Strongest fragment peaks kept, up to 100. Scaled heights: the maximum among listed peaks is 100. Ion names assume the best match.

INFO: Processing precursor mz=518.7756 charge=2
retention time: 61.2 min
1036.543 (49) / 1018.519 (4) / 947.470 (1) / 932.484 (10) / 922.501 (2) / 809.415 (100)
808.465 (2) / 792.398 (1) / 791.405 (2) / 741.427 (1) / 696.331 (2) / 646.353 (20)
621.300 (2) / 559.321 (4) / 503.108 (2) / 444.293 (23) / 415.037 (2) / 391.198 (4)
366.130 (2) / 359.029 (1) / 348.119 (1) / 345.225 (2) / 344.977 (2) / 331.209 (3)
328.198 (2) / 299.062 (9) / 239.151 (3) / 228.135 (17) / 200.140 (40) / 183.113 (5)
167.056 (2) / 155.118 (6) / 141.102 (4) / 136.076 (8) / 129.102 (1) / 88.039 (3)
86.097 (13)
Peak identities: 345.225: y3, 444.293: y4, 559.321: y5, 646.353: y6, 809.415: y7, 922.501: y8, 228.135: b2, 391.198: b3, 328.198: y3-NH3, 791.405: y7-H2O, 200.140: a2, 1036.543: parent, 348.119: internal-YSD-H2O, 366.130: internal-YSD, 86.097: Imm-L/I, 88.039: Imm-D, 136.076: Imm-Y
Proposed sequence: NIYSDVRGL
Reliability: secure
Precursor mass error: +1.7 ppm | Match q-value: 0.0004 | Protein: Protein ELYS (AHCTF1, Q8WYP5) | Protein's organism: Homo sapiens | Stretches of unproven order: R7-L9

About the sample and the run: Sample: Homo sapiens. HLA-I complexes from SK-N-MC/HLA-A*02:01 cells were immunoprecipitated (bb7.2 then w6/32) and acid-eluted. Peptides were fractionated on monolithic C18 RP-HPLC into pools, then analysed label-free on an Orbitrap Fusion. Experimental condition: run type: fraction series; strain: SK-N-MC expressing HLA-A*02:01; material: cells; health: Ewing sarcoma; treatment: untreated; extract: HLA class I peptides (bb7.2 immunoprecipitation); fraction: 2. The spectra come from peptides that were not subjected to protease digestion. The experiment used Orbitrap Fusion as its mass spectrometer.